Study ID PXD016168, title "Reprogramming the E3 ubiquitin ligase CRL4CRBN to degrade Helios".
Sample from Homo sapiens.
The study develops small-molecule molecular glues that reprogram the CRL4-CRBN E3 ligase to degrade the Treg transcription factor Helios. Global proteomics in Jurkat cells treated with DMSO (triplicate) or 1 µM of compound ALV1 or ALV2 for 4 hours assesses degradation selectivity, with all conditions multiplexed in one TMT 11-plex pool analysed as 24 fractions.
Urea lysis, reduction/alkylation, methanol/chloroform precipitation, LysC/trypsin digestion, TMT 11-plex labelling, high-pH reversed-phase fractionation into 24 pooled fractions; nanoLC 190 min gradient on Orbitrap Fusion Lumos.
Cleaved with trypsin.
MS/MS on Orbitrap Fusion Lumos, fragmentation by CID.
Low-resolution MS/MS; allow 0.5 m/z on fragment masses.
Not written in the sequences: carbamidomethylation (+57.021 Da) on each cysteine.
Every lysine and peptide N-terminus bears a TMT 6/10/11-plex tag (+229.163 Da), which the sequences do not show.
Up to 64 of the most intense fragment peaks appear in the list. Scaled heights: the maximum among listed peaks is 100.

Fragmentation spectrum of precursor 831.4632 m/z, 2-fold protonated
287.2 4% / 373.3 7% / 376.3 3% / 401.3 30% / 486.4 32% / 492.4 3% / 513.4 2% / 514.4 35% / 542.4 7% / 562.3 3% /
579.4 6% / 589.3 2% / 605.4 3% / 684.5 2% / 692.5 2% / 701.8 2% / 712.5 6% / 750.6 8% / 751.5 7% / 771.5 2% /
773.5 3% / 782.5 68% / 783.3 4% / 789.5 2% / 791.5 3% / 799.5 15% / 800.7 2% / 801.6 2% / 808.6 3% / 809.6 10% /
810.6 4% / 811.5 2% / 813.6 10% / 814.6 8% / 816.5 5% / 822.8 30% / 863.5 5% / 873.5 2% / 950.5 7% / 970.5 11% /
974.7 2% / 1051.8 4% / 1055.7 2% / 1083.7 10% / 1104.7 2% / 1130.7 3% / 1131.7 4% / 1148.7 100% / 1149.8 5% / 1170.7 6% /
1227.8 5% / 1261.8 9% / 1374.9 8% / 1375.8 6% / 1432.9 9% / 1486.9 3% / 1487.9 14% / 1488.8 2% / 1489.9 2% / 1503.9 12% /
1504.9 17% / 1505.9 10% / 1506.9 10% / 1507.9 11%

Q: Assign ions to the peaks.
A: [(492.4, "y4+"), (579.4, "y5+ +S"), (692.5, "y6+ +I"), (863.5, "y8+ +GN"), (950.5, "y9+ +S"), (1051.8, "y10+ +T"), (1148.7, "y11+ +P"), (1261.8, "y12+ +L"), (287.2, "b1+ +G"), (401.3, "b2+ +N"), (514.4, "b3+ +L"), (712.5, "b5+ +PT"), (799.5, "b6+ +S"), (970.5, "b8+ +GN"), (1083.7, "b9+ +I"), (1170.7, "b10+ +S"), (1227.8, "b11+ +G"), (1374.9, "b12+ +F"), (1487.9, "b13+ +I"), (562.3, "y5-NH3+"), (789.5, "y7-NH3+"), (1130.7, "y11-H2O+"), (1131.7, "y11-NH3+"), (782.5, "b6-NH3+"), (373.3, "a2+"), (486.4, "a3+"), (684.5, "a5+"), (1055.7, "a9+"), (822.8, "parent-H2O++"), (783.3, "b6-NH3+ 13C"), (800.7, "b6+ 13C"), (1149.8, "y11+ 13C"), (1488.8, "b13+ 13C")]

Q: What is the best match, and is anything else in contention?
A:
* GNLPTSGNISGFIR (prob. 99%)

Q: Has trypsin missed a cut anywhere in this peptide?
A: Missed sites: 0.